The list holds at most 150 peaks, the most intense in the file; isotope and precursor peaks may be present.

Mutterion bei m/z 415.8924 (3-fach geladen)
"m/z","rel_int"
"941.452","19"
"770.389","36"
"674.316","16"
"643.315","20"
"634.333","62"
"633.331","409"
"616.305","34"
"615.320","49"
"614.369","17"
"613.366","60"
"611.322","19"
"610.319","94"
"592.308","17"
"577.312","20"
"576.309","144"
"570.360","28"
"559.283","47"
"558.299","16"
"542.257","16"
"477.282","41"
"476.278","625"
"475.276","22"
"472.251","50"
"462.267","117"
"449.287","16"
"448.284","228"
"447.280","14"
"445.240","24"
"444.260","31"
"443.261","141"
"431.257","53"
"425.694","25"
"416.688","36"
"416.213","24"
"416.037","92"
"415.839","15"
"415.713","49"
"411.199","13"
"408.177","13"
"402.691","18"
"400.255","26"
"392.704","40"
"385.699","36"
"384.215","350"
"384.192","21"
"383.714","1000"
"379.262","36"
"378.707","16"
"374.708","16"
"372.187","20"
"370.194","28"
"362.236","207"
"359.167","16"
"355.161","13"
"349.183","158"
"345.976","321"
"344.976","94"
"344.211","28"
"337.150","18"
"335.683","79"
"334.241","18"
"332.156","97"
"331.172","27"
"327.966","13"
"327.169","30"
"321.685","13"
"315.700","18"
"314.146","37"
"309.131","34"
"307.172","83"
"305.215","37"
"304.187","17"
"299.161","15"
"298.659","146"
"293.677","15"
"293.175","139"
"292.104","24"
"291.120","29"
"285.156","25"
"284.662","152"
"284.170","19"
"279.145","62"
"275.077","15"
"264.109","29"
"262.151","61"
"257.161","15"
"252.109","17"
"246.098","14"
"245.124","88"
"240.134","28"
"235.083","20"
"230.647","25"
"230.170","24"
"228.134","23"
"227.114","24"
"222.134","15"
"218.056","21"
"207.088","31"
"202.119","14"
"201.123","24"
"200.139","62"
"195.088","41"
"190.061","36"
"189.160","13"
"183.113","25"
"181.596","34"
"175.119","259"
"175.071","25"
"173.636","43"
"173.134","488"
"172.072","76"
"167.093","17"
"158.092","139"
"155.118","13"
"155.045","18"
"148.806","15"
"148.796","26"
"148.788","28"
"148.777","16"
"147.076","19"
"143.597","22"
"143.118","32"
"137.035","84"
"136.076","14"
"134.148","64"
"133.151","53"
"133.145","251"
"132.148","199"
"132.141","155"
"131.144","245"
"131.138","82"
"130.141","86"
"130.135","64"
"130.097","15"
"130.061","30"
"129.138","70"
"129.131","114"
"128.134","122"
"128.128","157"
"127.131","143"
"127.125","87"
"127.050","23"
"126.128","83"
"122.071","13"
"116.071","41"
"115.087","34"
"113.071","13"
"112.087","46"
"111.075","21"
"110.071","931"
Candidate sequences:
* [+304.2071]-GNHGNISSR 99%
Modifications: a TMTpro tag on the N-terminus
Molecular formula: C44[13C]7H85N17[15N]2O17
Precursor mass error: +0.6 ppm
Matched intensity: 59%
Backbone bonds with an ion: 8 of 8
Taxon: Mus musculus
Assigned peaks: 110.071 imm(H), 111.075 imm(H) isotope, 112.087 imm(R-NH3), 126.128 reporter ion, 127.125 reporter ion, 127.131 reporter ion, 128.128 reporter ion, 128.134 reporter ion, 129.131 reporter ion, 129.138 reporter ion, 130.135 reporter ion, 130.141 reporter ion, 131.138 reporter ion, 131.144 reporter ion, 132.141 reporter ion, 132.148 reporter ion, 133.145 reporter ion, 133.151 reporter ion, 134.148 reporter ion, 147.076 int SS-CO, 158.092 y1-NH3, 167.093 int HG-CO, 172.072 int GN, 175.071 int SS, 175.119 y1, 183.113 int IS-H2O, 195.088 int HG, 200.139 int NI-CO, 201.123 int IS, 228.134 int NI, 245.124 y2-NH3, 252.109 int NH, 262.151 y2, 285.156 int GNI, 298.659 b3-NH3++, 299.161 b3-NH3++ isotope, 305.215 intact tag, 307.172 b3++, 309.131 int NHG, 327.169 b4-NH3++, 331.172 y3-H2O, 332.156 y3-NH3, 334.241 a1, 335.683 b4++, 349.183 y3, 362.236 b1, 372.187 int GNIS, 384.192 b5-NH3++, 385.699 y7++, 392.704 b5++, 445.240 y4-NH3, 448.284 a2, 449.287 a2 isotope, 462.267 y4, 476.278 b2, 477.282 b2 isotope, 558.299 y5-H2O, 559.283 y5-NH3, 576.309 y5, 577.312 y5 isotope, 615.320 y6-H2O, 616.305 y6-NH3, 633.331 y6, 634.333 y6 isotope, 770.389 y7

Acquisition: Sample organism: Mus musculus. Sample conditions: material: liver; mixed channels: liver from 8 mouse strains (129S1/SvImJ, A/J, C57BL/6J, CAST/EiJ, NOD/ShiLtJ, NZO/HlLtJ, PWK/PhJ, WSB/EiJ). Protease for the digest: trypsin. Run on Orbitrap Eclipse, fragmented with HCD.